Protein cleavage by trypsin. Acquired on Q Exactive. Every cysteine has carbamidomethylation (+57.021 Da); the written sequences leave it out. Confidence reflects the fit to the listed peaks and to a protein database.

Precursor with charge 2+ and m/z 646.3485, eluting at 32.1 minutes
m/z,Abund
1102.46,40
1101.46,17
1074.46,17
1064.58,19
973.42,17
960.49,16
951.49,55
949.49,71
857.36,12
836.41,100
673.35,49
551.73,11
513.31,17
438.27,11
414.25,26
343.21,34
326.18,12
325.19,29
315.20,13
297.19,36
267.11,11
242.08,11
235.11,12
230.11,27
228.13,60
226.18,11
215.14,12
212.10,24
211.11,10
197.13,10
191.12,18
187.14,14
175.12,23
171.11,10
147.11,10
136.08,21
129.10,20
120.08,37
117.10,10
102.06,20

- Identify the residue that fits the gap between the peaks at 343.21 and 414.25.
  Observed difference: 71.04. Matching residue: alanine (A). Residue mass: 71.04.

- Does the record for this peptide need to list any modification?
  No, none.

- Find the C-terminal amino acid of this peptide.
  Arginine [R].

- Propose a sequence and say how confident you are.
  AGTILYCVAPAR
Est. probability: 99%

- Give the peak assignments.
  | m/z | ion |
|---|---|
| 175.12 | y1 |
| 343.21 | y3 |
| 414.25 | y4 |
| 513.31 | y5 |
| 673.35 | y6 |
| 836.41 | y7 |
| 230.11 | b3 |
| 326.18 | y3-NH3 |
| 212.10 | b3-H2O |
| 325.19 | b4-H2O |
| 438.27 | b5-H2O |
| 171.11 | int. VA |
| 187.14 | int. TI-CO |
| 197.13 | int. TI-H2O |
| 215.14 | int. TI |
| 136.08 | imm. Y |

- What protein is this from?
  Uncharacterized protein (MXAN_5697, Q1D0I8), residues 178 to 189.